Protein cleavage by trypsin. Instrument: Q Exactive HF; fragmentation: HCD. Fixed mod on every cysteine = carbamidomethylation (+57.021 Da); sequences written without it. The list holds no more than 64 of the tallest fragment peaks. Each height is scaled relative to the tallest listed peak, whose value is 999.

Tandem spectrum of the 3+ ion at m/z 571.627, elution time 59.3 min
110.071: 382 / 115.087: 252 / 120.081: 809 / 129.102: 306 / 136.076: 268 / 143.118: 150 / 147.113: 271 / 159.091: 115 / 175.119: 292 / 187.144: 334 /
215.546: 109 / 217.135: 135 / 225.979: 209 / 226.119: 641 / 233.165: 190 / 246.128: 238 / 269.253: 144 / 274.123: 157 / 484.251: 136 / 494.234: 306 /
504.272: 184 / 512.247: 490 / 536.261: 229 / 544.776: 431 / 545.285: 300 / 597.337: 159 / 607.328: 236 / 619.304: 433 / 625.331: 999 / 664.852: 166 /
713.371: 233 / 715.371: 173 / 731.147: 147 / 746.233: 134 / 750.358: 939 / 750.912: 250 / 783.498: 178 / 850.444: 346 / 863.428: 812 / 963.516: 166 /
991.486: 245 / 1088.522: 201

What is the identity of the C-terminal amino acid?
Arginine [R].

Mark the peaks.
y1+ +R 175.12, y4+ +ELS 504.27, y5+ +D 619.30, y7+ +LM 863.43, y8+ +Q 991.49, y9++ +P 544.78, b5+ 512.25, b6+ +L 625.33, b8+ +PQ 850.44, b9+ +L 963.52, y9-NH3++ 536.26, b5-H2O+ 494.23, b6-H2O+ 607.33, a5+ 484.25, a6+ 597.34, internal PQ 226.12, Imm-H 110.07

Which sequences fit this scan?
{"HSSSILPQLMDELSR": 0.99}

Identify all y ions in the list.
y1, y4, y5, y7, y8 and y9.

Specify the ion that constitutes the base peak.
The identity of the m/z 625.331 peak is b6+: the first 6 residues (HSSSIL), charge 1+.

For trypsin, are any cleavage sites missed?
Missed sites: 0.

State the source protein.
Vacuolar protein sorting-associated protein 45 (SMAX5B_003112, A0A2U9CZP1), residues 398 to 412; it is shared, with other genes numbering 2.